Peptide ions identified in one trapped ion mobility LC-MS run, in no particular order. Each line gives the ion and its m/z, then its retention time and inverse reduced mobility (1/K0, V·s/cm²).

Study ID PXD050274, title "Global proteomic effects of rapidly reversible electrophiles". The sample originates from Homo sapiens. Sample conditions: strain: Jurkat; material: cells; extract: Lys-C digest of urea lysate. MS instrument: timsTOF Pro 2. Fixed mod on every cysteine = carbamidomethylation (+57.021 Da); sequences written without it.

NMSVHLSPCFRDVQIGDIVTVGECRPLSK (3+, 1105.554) RT 38.3 min; 1/K0 = 1.232
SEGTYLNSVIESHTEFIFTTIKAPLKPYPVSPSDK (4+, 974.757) RT 45.8 min; 1/K0 = 1.077
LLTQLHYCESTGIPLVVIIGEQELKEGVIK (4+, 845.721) RT 48.8 min; 1/K0 = 1.070
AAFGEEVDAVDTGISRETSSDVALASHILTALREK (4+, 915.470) RT 49.9 min; 1/K0 = 1.095
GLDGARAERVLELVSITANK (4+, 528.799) RT 38.0 min; 1/K0 = 0.773
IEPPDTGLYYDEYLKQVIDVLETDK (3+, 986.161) RT 53.4 min; 1/K0 = 1.034
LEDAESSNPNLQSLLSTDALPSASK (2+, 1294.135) RT 40.6 min; 1/K0 = 1.261
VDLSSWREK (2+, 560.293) RT 26.2 min; 1/K0 = 0.884
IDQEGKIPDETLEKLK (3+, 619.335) RT 27.6 min; 1/K0 = 0.884
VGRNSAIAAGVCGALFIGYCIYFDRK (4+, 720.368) RT 46.3 min; 1/K0 = 0.982
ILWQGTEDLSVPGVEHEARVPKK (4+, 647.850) RT 32.4 min; 1/K0 = 0.888
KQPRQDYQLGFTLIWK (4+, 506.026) RT 38.5 min; 1/K0 = 0.775
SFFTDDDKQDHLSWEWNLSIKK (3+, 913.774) RT 38.5 min; 1/K0 = 1.018
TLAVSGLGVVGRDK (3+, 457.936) RT 29.2 min; 1/K0 = 0.797
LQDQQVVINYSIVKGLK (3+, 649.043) RT 35.7 min; 1/K0 = 0.909
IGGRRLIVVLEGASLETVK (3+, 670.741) RT 35.9 min; 1/K0 = 0.902
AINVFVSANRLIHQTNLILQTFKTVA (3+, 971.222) RT 54.1 min; 1/K0 = 1.080
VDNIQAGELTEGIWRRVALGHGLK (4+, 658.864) RT 39.2 min; 1/K0 = 0.889
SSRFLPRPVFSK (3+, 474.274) RT 26.7 min; 1/K0 = 0.812
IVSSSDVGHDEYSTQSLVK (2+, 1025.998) RT 26.3 min; 1/K0 = 1.161
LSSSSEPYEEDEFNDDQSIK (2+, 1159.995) RT 29.0 min; 1/K0 = 1.173
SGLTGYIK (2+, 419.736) RT 27.1 min; 1/K0 = 0.743
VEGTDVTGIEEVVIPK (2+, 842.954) RT 38.4 min; 1/K0 = 1.076
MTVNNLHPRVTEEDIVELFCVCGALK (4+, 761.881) RT 44.4 min; 1/K0 = 0.991
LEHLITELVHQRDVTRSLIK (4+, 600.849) RT 33.0 min; 1/K0 = 0.846
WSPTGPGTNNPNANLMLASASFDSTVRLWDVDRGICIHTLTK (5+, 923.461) RT 46.0 min; 1/K0 = 1.029
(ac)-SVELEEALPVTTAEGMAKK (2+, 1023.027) RT 40.7 min; 1/K0 = 1.190
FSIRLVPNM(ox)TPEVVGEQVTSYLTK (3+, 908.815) RT 44.0 min; 1/K0 = 0.988
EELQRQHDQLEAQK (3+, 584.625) RT 16.2 min; 1/K0 = 0.782
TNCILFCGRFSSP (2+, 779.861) RT 36.7 min; 1/K0 = 0.993
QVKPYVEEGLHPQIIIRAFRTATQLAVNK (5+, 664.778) RT 41.4 min; 1/K0 = 0.896
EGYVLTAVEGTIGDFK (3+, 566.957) RT 44.5 min; 1/K0 = 0.850
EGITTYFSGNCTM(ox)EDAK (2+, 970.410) RT 31.2 min; 1/K0 = 1.097
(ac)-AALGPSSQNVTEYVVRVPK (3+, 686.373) RT 38.5 min; 1/K0 = 0.921
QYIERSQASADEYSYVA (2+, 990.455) RT 28.4 min; 1/K0 = 1.099
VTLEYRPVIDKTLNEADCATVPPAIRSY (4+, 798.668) RT 38.0 min; 1/K0 = 1.036
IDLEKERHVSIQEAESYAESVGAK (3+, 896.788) RT 33.5 min; 1/K0 = 0.969
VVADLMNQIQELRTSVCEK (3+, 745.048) RT 41.9 min; 1/K0 = 0.941
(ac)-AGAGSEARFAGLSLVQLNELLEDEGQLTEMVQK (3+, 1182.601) RT 56.0 min; 1/K0 = 1.186
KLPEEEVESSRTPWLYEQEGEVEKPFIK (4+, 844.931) RT 34.6 min; 1/K0 = 1.012
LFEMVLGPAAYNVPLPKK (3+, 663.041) RT 42.3 min; 1/K0 = 0.928
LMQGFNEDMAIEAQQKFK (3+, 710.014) RT 35.0 min; 1/K0 = 0.953
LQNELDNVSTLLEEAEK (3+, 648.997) RT 44.4 min; 1/K0 = 0.888
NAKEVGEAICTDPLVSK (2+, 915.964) RT 28.3 min; 1/K0 = 1.084
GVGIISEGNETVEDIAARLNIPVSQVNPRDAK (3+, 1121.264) RT 44.8 min; 1/K0 = 1.183
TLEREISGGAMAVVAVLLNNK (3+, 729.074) RT 51.5 min; 1/K0 = 0.975